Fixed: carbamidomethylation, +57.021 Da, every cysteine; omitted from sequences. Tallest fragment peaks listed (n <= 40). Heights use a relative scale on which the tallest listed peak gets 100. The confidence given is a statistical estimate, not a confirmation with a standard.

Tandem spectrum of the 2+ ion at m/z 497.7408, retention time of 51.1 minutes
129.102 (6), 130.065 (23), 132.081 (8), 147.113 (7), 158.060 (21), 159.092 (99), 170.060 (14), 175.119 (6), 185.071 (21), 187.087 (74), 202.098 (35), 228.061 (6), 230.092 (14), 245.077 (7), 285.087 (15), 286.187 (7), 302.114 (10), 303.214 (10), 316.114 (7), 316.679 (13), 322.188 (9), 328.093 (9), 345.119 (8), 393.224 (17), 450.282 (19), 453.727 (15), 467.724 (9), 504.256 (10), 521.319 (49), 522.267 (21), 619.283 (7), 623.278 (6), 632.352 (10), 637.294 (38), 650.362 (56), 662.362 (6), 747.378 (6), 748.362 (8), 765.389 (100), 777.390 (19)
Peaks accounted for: {"y1-H2O": 129.102, "y1": 147.113, "imm W": 159.092, "a1": 202.098, "b1": 230.092, "DE internal": 245.077, "y2-NH3": 286.187, "y2": 303.214, "DEA internal": 316.114, "y5-H2O 2+": 316.679, "b2": 345.119, "y3": 450.282, "EAFR internal": 504.256, "y4": 521.319, "y5-H2O": 632.352, "y5": 650.362, "y6-H2O": 747.378, "y6-NH3": 748.362, "y6": 765.389}
Best candidate: [Carbamyl]-WDEAFRK - 0.99
Mods: carbamylation on the N-terminus | Chemical formula: C45H63N13O13 | Calculated mass: 993.4668 Da | Share of listed intensity explained: 57% | Backbone bonds with an ion: 6 of 6 | Source protein: DNA repair nuclease/redox regulator APEX1 (APEX1, P27695)

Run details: Sample origin: Homo sapiens. Experimental condition: clinical group: histologically normal; time: adult; material: CD4+ T cells; extract: basic reversed-phase peptide fractionation; method: basic reversed-phase fractionation, LTQ Orbitrap Elite; fraction: 06. For digestion, trypsin was used. Ion dissociation was performed by HCD.